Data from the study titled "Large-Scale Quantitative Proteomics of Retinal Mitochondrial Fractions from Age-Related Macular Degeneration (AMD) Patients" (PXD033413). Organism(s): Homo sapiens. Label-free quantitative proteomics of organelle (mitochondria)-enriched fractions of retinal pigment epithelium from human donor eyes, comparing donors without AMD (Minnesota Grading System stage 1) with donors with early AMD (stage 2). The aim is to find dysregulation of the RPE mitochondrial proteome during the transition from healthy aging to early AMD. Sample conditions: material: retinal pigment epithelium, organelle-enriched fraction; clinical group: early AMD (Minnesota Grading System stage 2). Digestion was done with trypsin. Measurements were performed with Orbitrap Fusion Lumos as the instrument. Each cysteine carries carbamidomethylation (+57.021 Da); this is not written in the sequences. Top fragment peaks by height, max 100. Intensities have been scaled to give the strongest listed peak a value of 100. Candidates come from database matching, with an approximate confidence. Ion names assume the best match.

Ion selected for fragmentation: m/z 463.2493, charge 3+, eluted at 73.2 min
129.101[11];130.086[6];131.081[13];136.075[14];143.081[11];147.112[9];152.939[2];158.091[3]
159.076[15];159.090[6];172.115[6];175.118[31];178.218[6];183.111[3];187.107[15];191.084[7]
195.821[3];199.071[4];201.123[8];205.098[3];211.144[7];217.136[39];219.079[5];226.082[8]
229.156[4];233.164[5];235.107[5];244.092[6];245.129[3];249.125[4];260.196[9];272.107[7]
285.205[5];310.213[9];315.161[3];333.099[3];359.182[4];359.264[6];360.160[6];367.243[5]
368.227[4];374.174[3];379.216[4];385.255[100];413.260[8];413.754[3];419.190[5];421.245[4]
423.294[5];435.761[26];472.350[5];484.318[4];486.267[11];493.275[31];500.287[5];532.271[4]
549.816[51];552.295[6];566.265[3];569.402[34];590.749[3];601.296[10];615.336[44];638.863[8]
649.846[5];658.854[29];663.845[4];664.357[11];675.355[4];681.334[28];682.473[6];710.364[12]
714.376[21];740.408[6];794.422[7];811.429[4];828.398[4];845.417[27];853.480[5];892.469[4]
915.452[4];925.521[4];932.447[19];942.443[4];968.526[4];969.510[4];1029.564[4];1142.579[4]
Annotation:
131.08 a2
158.09 y1-NH3
159.08 b2
175.12 y1
191.08 int(SM-CO)
211.14 int(PL)
217.14 int(ML-CO)
219.08 int(SM)
245.13 int(ML)
272.11 b3-H2O
360.16 int(MLD)
367.24 y3-H2O
368.23 y3-NH3
379.22 y6++
385.26 y3
435.76 y7++
486.27 int(DITR)
493.28 y8++
500.29 y4
549.82 y9++
615.34 y10++
649.85 y11-H2O++
658.85 y11++
740.41 y6-NH3
853.48 y7-NH3
968.53 y8-NH3
Likeliest peptide: ASMLDITRDPLR [almost certain, 99%]
PTMs: none
Formula: C58H102N18O19S
Calculated mass: 1386.7289 Da
Backbone bonds with an ion: 9 of 11
Protein match: Tyrosine-protein phosphatase non-receptor type 13 (PTPN13, Q12923)
Taxon: Homo sapiens
Order not fixed by the main ion series: T7-R8, P10-L11